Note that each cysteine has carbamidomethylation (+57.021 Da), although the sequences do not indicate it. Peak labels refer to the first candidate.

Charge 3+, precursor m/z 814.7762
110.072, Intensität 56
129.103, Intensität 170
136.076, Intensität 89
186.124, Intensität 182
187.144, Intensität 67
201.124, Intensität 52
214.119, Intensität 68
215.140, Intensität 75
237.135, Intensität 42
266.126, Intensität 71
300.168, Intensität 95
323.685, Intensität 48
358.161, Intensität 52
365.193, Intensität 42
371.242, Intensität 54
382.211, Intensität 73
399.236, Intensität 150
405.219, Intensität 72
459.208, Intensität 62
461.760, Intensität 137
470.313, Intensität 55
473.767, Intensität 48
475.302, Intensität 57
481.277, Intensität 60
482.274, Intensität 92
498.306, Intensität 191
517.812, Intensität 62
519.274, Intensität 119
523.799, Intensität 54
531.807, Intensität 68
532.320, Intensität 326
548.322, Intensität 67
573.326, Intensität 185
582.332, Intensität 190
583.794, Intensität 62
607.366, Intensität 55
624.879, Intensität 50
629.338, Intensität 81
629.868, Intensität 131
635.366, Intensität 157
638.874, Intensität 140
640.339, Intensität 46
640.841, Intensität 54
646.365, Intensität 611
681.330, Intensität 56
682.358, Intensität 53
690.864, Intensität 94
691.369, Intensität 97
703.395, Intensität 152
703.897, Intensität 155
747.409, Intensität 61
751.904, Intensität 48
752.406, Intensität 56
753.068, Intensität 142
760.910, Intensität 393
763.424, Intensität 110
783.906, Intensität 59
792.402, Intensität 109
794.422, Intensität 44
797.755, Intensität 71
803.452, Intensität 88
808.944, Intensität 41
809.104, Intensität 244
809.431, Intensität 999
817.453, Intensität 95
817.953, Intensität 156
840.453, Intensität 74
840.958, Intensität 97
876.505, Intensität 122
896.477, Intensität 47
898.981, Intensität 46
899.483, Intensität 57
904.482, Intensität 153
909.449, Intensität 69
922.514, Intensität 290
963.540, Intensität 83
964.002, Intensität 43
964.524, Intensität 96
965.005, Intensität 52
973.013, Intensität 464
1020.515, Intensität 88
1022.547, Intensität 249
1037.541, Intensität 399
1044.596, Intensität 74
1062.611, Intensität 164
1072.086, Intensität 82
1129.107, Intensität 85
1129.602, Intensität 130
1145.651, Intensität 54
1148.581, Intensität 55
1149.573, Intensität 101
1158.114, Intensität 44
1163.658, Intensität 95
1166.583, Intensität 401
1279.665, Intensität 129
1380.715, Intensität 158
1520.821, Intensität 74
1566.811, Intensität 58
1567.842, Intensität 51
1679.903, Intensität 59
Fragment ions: 475.302 (y4), 532.320 (y5), 646.365 (y6), 323.685 (y6++), 809.431 (y7), 405.219 (y7++), 922.514 (y8), 461.760 (y8++), 1037.541 (y9), 519.274 (y9++), 1166.583 (y10), 583.794 (y10++), 1279.665 (y11), 640.339 (y11++), 1380.715 (y12), 690.864 (y12++), 1566.811 (y14), 783.906 (y14++), 1679.903 (y15), 840.453 (y15++), 904.482 (y16++), 973.013 (y17++), 1022.547 (y18++), 1072.086 (y19++), 1129.107 (y20++), 753.068 (y20+++), 186.124 (b2), 300.168 (b3), 399.236 (b4), 498.306 (b5), 635.366 (b6), 763.424 (b7), 382.211 (b7++), 876.505 (b8), 963.540 (b9), 482.274 (b9++), 1062.611 (b10), 531.807 (b10++), 1163.658 (b11), 582.332 (b11++), 638.874 (b12++), 703.395 (b13++), 1520.821 (b14), 760.910 (b14++), 817.453 (b15++), 898.981 (b16++), 129.103 (y1-H2O), 629.338 (y6-NH3), 792.402 (y7-NH3), 1020.515 (y9-NH3), 1148.581 (y10-H2O), 964.002 (y17-H2O++), 481.277 (b5-NH3), 1044.596 (b10-H2O), 1145.651 (b11-H2O), 573.326 (b11-H2O++), 629.868 (b12-H2O++), 751.904 (b14-H2O++), 808.944 (b15-NH3++), 371.242 (a4), 470.313 (a5), 607.366 (a6), 809.104 (p-NH3+++), 187.144 (internal TL-CO), 201.124 (internal LS), 214.119 (internal NV), 215.140 (internal TL), 237.135 (internal VH), 266.126 (internal HQ), 358.161 (internal LED), 365.193 (internal VHQ), 459.208 (internal TLED), 110.072 (imm. H), 136.076 (imm. Y), 640.841 (y11++ isotope), 691.369 (y12++ isotope), 703.897 (b13++ isotope), 752.406 (b14-H2O++ isotope), 817.953 (b15++ isotope), 840.958 (y15++ isotope), 899.483 (b16++ isotope), 1129.602 (y20++ isotope)
Top candidate: GKNVVHQLSVTLEDLYNGATRK
Conf.: 99%
Modified residues: none
Molecular formula: C106H176N32O34
Error: +1.7 ppm
Organism: Homo sapiens
Precursor neutral mass: 2441.307 Da

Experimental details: Biological source: Homo sapiens. The enzyme used for digestion was trypsin. Fragmented using HCD.